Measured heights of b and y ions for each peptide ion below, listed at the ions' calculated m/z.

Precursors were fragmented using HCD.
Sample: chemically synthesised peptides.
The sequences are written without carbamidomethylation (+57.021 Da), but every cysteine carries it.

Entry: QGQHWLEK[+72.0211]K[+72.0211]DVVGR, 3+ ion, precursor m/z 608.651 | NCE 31
- 166.108 | 3 (y3^2)
- 175.119 | 145 (y1)
- 186.087 | 27 (b2)
- 215.642 | 9 (y4^2)
- 232.140 | 335 (y2)
- 273.156 | 24 (y5^2)
- 319.146 | 11 (b5^2)
- 331.209 | 382 (y3)
- 373.214 | 133 (y6^2)
- 375.688 | 20 (b6^2)
- 430.277 | 389 (y4)
- 440.209 | 10 (b7^2)
- 451.205 | 62 (b4)
- 473.272 | 87 (y7^2)
- 537.793 | 9 (y8^2)
- 540.267 | 13 (b8^2)
- 545.304 | 999 (y5)
- 594.335 | 34 (y9^2)
- 637.284 | 49 (b5)
- 640.325 | 15 (b9^2)
- 697.839 | 30 (b10^2)
- 745.420 | 477 (y6)
- 750.368 | 97 (b6)
- 755.904 | 14 (y11^2)
- 796.907 | 7 (b12^2)
- 848.444 | 8 (y13^2)
- 879.411 | 182 (b7)
- 945.536 | 153 (y7)
- 1074.579 | 93 (y8)
- 1079.527 | 170 (b8)
- 1187.663 | 21 (y9)
- 1279.643 | 1 (b9)
- 1373.742 | 8 (y10)

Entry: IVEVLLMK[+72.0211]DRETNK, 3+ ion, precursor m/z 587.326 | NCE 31
- 147.113 | 999 (y1)
- 213.160 | 672 (b2)
- 261.156 | 270 (y2)
- 342.202 | 531 (b3)
- 362.203 | 38 (y3)
- 441.271 | 207 (b4)
- 547.269 | 77 (y8^2)
- 554.355 | 25 (b5)
- 603.811 | 201 (y9^2)
- 647.347 | 193 (y5)
- 660.353 | 340 (y10^2)
- 709.887 | 94 (y11^2)
- 762.374 | 181 (y6)
- 774.409 | 636 (y12^2)
- 823.943 | 380 (y13^2)
- 962.490 | 114 (y7)
- 1093.531 | 310 (y8)
- 1206.615 | 111 (y9)
- 1319.699 | 57 (y10)

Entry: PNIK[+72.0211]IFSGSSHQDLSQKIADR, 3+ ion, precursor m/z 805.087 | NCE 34
- 175.119 | 999 (y1)
- 212.103 | 71 (b2)
- 290.146 | 110 (y2)
- 325.187 | 57 (b3)
- 361.183 | 273 (y3)
- 474.267 | 69 (y4)
- 525.303 | 58 (b4)
- 785.456 | 129 (b6)
- 929.509 | 75 (b8)
- 1016.541 | 131 (b9)

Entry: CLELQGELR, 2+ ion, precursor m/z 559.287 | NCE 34
- 175.119 | 321 (y1)
- 274.122 | 300 (b2)
- 288.203 | 243 (y2)
- 358.208 | 17 (y6^2)
- 403.165 | 339 (b3)
- 417.246 | 36 (y3)
- 474.267 | 308 (y4)
- 516.249 | 30 (b4)
- 602.326 | 350 (y5)
- 715.410 | 544 (y6)
- 844.452 | 999 (y7)
- 957.536 | 106 (y8)

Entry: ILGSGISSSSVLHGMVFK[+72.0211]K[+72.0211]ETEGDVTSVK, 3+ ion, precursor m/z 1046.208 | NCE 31
- 147.113 | 201 (y1)
- 227.175 | 999 (b2)
- 246.181 | 89 (y2)
- 284.197 | 225 (b3)
- 333.213 | 220 (y3)
- 371.229 | 135 (b4)
- 417.714 | 9 (y8^2)
- 428.250 | 396 (b5)
- 434.261 | 348 (y4)
- 468.238 | 14 (y9^2)
- 533.329 | 336 (y5)
- 541.334 | 126 (b6)
- 628.366 | 10 (b7)
- 632.817 | 33 (y11^2)
- 648.351 | 17 (b14^2)
- 648.356 | 17 (y6)
- 705.378 | 415 (y7)
- 732.875 | 32 (y12^2)
- 763.406 | 59 (b16^2)
- 802.430 | 7 (b9)
- 806.409 | 77 (y13^2)
- 834.420 | 132 (y8)
- 889.463 | 12 (b10)
- 921.464 | 23 (y15^2)
- 935.468 | 450 (y9)
- 936.998 | 7 (b18^2)
- 1018.504 | 52 (y17^2)
- 1037.056 | 28 (b19^2)
- 1064.511 | 626 (y10)
- 1075.046 | 69 (y18^2)
- 1152.101 | 27 (b21^2)
- 1168.096 | 75 (y20^2)
- 1211.612 | 50 (y21^2)
- 1238.674 | 25 (b13)
- 1255.128 | 181 (y22^2)
- 1264.627 | 447 (y11)
- 1298.644 | 604 (y23^2)
- 1302.647 | 6 (b24^2)
- 1355.186 | 114 (y24^2)
- 1383.697 | 204 (y25^2)
- 1426.736 | 39 (b15)
- 1427.213 | 58 (y26^2)
- 1455.724 | 546 (y27^2)
- 1464.743 | 143 (y12)
- 1512.266 | 145 (y28^2)
- 1525.804 | 29 (b16)
- 1611.811 | 176 (y13)
- 1898.942 | 87 (y16)